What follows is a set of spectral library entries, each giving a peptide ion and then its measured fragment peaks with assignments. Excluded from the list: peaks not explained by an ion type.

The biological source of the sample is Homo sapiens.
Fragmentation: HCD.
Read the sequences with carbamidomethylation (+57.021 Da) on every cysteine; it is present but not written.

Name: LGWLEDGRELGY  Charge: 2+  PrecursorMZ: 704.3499
136.076 = 181 "imm. Y"; 143.118 = 61 "a2"; 159.092 = 1000 "imm. W"; 171.112 = 56 "b2"; 182.081 = 119 "y1"
215.139 = 45 "internal LE-CO"; 239.103 = 141 "y2"; 243.133 = 58 "internal LE"; 244.110 = 149 "internal GW"; 272.176 = 182 "internal WL-CO"
300.170 = 45 "internal WL"; 357.192 = 514 "b3"; 442.282 = 70 "a4"; 470.276 = 84 "b4"; 528.759 = 63 "b9 2+"
599.323 = 23 "b5"; 619.295 = 40 "y10 2+"; 694.351 = 372 "y6"; 809.378 = 358 "y7"; 920.402 = 126 "y8-H2O"
927.467 = 24 "b8"; 938.421 = 934 "y8"; 1051.504 = 677 "y9"; 1056.507 = 131 "b9"; 1169.598 = 58 "b10"
1226.612 = 40 "b11"; 1294.607 = 178 "y11"
How sure: 0.99

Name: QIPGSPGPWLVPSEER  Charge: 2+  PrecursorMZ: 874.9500
155.083 = 50 "internal PG"; 197.130 = 60 "internal VP"; 214.156 = 297 "a2"; 224.139 = 58 "b2-H2O"; 242.115 = 173 "internal PGS"
242.151 = 67 "b2"; 304.164 = 46 "y2"; 438.216 = 45 "internal PGPW"; 556.794 = 259 "y9 2+"; 617.288 = 575 "y5"
633.828 = 430 "y11 2+"; 650.373 = 70 "internal PGPWLV"; 668.340 = 77 "y12-H2O 2+"; 677.348 = 93 "y12 2+"; 716.363 = 187 "y6"
745.381 = 104 "y14-H2O 2+"; 754.383 = 1000 "y14 2+"; 829.450 = 81 "y7"; 865.956 = 76 "parent-H2O 2+"; 866.446 = 95 "parent-NH3 2+"
1112.569 = 139 "y9"; 1266.659 = 399 "y11"; 1507.752 = 316 "y14"
How sure: 0.90

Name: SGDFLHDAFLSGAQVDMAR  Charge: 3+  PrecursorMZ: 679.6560
120.081 = 543 "imm. F"; 129.066 = 71 "internal GA"; 145.061 = 121 "b2"; 175.119 = 205 "y1"; 183.113 = 77 "internal LS-H2O"
200.103 = 115 "internal AQ"; 201.123 = 62 "internal LS"; 216.098 = 109 "internal SGA"; 246.156 = 125 "y2"; 247.074 = 99 "internal DM"
257.124 = 61 "internal GAQ"; 260.088 = 70 "b3"; 344.157 = 82 "internal SGAQ"; 351.174 = 185 "y6-H2O 2+"; 360.177 = 76 "y6 2+"
377.197 = 485 "y3"; 492.223 = 849 "y4"; 591.292 = 1000 "y5"; 593.291 = 97 "y16 3+"; 615.279 = 61 "b12-H2O 2+"
657.305 = 99 "b6"; 702.325 = 205 "y6-NH3"; 719.350 = 759 "y6"; 772.323 = 148 "b7"; 790.384 = 222 "y7"
830.378 = 73 "y8-NH3"; 843.363 = 495 "b8"; 847.407 = 575 "y8"; 917.421 = 106 "y9-NH3"; 934.439 = 830 "y9"
962.438 = 143 "a9"; 972.414 = 73 "b9-H2O"; 990.432 = 968 "b9"; 1047.525 = 76 "y10"; 1103.517 = 256 "b10"
1247.561 = 66 "b12"; 1318.611 = 76 "b13"
How sure: 0.99

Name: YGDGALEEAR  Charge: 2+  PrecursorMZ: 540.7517
102.056 = 55 "imm. E"; 136.076 = 1000 "imm. Y"; 158.093 = 39 "y1-NH3"; 175.119 = 177 "y1"; 193.098 = 88 "a2"
221.093 = 108 "b2"; 246.156 = 114 "y2"; 336.119 = 64 "b3"; 375.199 = 84 "y3"; 504.242 = 163 "y4"
617.326 = 265 "y5"; 688.363 = 71 "y6"; 745.385 = 265 "y7"; 860.411 = 196 "y8"; 899.426 = 51 "y9-H2O"
917.434 = 404 "y9"
How sure: 0.99